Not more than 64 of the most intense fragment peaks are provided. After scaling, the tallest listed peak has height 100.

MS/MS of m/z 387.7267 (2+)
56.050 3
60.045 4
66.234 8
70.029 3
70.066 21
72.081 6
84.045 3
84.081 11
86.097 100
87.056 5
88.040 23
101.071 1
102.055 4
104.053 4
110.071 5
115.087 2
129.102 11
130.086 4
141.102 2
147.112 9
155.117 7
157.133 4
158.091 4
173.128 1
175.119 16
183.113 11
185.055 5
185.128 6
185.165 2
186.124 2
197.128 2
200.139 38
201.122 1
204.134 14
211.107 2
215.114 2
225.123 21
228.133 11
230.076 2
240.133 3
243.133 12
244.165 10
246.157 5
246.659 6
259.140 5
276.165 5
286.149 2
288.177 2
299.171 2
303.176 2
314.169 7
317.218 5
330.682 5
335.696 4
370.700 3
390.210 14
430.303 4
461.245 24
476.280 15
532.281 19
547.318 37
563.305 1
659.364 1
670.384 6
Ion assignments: [(175.119, "y1"), (276.165, "y2"), (476.280, "y4"), (547.318, "y5"), (228.133, "b2"), (299.171, "b3"), (158.091, "y1-NH3"), (259.140, "y2-NH3"), (211.107, "b2-NH3"), (87.056, "a1"), (200.139, "a2"), (157.133, "int. LA-CO"), (173.128, "int. SI-CO"), (183.113, "int. SI-H2O"), (185.128, "int. LA"), (201.122, "int. SI"), (60.045, "Imm-S"), (86.097, "Imm-L/I")]
Proposed sequence: NLASITR
Confidence: 0.75
Competing matches: anything else, probability 0.25

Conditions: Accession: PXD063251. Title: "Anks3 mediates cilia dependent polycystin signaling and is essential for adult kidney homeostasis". The sample comes from Mus musculus. Recorded for this sample: strain: Pkd1 flox/flox; Pax8rtTA; TetOCre; material: primary kidney cell culture; extract: anti-Anks3 immunoprecipitate, 75 kDa gel band. The peptides result from digestion with trypsin. Measurements were performed with Q Exactive Plus as the instrument.